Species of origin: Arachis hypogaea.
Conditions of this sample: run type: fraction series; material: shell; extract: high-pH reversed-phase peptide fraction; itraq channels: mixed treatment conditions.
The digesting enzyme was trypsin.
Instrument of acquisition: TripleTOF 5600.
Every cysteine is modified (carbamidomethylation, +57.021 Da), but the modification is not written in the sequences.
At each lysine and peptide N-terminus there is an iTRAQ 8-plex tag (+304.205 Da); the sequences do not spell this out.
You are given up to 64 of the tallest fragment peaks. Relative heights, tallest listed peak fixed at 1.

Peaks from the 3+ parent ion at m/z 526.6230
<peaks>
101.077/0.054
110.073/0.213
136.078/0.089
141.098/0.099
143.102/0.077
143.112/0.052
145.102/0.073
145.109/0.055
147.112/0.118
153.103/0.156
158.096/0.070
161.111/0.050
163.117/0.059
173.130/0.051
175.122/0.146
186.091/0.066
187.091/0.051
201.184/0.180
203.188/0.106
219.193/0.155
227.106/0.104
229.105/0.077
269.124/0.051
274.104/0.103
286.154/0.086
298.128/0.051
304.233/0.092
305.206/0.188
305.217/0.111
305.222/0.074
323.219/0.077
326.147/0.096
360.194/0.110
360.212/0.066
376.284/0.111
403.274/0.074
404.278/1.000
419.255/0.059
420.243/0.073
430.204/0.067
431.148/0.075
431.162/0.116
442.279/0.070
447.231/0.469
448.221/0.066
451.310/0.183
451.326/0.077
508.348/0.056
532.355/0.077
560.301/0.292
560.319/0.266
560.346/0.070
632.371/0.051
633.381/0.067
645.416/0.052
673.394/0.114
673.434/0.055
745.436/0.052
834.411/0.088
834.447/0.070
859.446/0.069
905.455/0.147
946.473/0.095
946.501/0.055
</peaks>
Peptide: VPMSN[Deamidated]ALISGQR
How sure: 85%
Also possible: VPMSNALISGQR as its M+1 isotope (prob. 10%)
The 1 Da shift has two readings: isotope or deamidation.
Monoisotopic mass: 1576.8550 Da
Error: -4.9 ppm
Matched intensity: 40%
Cleavages seen: 8 of 11
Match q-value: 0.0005
Protein match: Catalase (Ahy_A08g037744, A0A445BRP0)
Protein's organism: Arachis hypogaea
What each peak is (first sequence):
<peaks>
101.077/0.054 <none>
110.073/0.213 <none>
136.078/0.089 <none>
141.098/0.099 <none>
143.102/0.077 <none>
143.112/0.052 <none>
145.102/0.073 <none>
145.109/0.055 <none>
147.112/0.118 <none>
153.103/0.156 <none>
158.096/0.070 <none>
161.111/0.050 <none>
163.117/0.059 <none>
173.130/0.051 <none>
175.122/0.146 <y1>
186.091/0.066 <none>
187.091/0.051 <none>
201.184/0.180 <none>
203.188/0.106 <none>
219.193/0.155 <none>
227.106/0.104 <none>
229.105/0.077 <none>
269.124/0.051 <none>
274.104/0.103 <SN[Deamidated]A internal>
286.154/0.086 <y2-NH3>
298.128/0.051 <none>
304.233/0.092 <none>
305.206/0.188 <none>
305.217/0.111 <none>
305.222/0.074 <none>
323.219/0.077 <none>
326.147/0.096 <none>
360.194/0.110 <y3>
360.212/0.066 <none>
376.284/0.111 <a1>
403.274/0.074 <none>
404.278/1.000 <b1>
419.255/0.059 <none>
420.243/0.073 <none>
430.204/0.067 <y4-NH3>
431.148/0.075 <none>
431.162/0.116 <PMSN[Deamidated] internal>
442.279/0.070 <none>
447.231/0.469 <y4>
448.221/0.066 <none>
451.310/0.183 <none>
451.326/0.077 <none>
508.348/0.056 <none>
532.355/0.077 <none>
560.301/0.292 <none>
560.319/0.266 <y5>
560.346/0.070 <none>
632.371/0.051 <b3>
633.381/0.067 <none>
645.416/0.052 <none>
673.394/0.114 <y6>
673.434/0.055 <none>
745.436/0.052 <none>
834.411/0.088 <none>
834.447/0.070 <b5>
859.446/0.069 <none>
905.455/0.147 <b6>
946.473/0.095 <none>
946.501/0.055 <y9>
</peaks>